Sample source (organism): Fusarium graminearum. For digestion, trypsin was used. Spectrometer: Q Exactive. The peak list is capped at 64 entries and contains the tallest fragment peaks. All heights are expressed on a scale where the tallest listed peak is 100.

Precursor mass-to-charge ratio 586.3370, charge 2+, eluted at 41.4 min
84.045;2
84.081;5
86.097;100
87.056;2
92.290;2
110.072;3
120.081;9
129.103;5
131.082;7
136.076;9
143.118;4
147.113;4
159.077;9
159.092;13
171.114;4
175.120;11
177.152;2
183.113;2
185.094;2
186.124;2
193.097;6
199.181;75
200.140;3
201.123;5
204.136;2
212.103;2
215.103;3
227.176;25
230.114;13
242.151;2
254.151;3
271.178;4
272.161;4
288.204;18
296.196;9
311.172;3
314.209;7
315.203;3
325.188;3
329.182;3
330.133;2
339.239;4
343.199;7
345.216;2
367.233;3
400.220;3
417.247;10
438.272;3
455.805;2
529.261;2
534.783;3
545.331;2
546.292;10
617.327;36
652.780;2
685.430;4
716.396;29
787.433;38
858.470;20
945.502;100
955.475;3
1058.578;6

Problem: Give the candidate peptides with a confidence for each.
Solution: LLSAAVAEEIR
Est. probability: 99%

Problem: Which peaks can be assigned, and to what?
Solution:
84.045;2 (immonium E-H2O)
84.081;5 (unknown)
86.097;100 (immonium L/I)
87.056;2 (unknown)
92.290;2 (unknown)
110.072;3 (unknown)
120.081;9 (unknown)
129.103;5 (unknown)
131.082;7 (int. SA-CO)
136.076;9 (unknown)
143.118;4 (int. AV-CO)
147.113;4 (unknown)
159.077;9 (int. SA)
159.092;13 (unknown)
171.114;4 (int. AV)
175.120;11 (y1)
177.152;2 (unknown)
183.113;2 (int. LS-H2O)
185.094;2 (unknown)
186.124;2 (unknown)
193.097;6 (unknown)
199.181;75 (a2)
200.140;3 (unknown)
201.123;5 (int. LS)
204.136;2 (unknown)
212.103;2 (int. SAA-H2O)
215.103;3 (unknown)
227.176;25 (b2)
230.114;13 (int. SAA)
242.151;2 (int. AAV)
254.151;3 (int. LSA-H2O)
271.178;4 (y2-NH3)
272.161;4 (int. LSA)
288.204;18 (y2)
296.196;9 (b3-H2O)
311.172;3 (unknown)
314.209;7 (b3)
315.203;3 (unknown)
325.188;3 (unknown)
329.182;3 (int. SAAV)
330.133;2 (int. AEE)
339.239;4 (unknown)
343.199;7 (int. LSAA)
345.216;2 (unknown)
367.233;3 (b4-H2O)
400.220;3 (y3-NH3)
417.247;10 (y3)
438.272;3 (b5-H2O)
455.805;2 (unknown)
529.261;2 (y4-NH3)
534.783;3 (unknown)
545.331;2 (unknown)
546.292;10 (y4)
617.327;36 (y5)
652.780;2 (unknown)
685.430;4 (unknown)
716.396;29 (y6)
787.433;38 (y7)
858.470;20 (y8)
945.502;100 (y9)
955.475;3 (unknown)
1058.578;6 (y10)

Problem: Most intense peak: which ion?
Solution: m/z 86.097 is due to immonium L/I, that is, the immonium ion of leucine or isoleucine.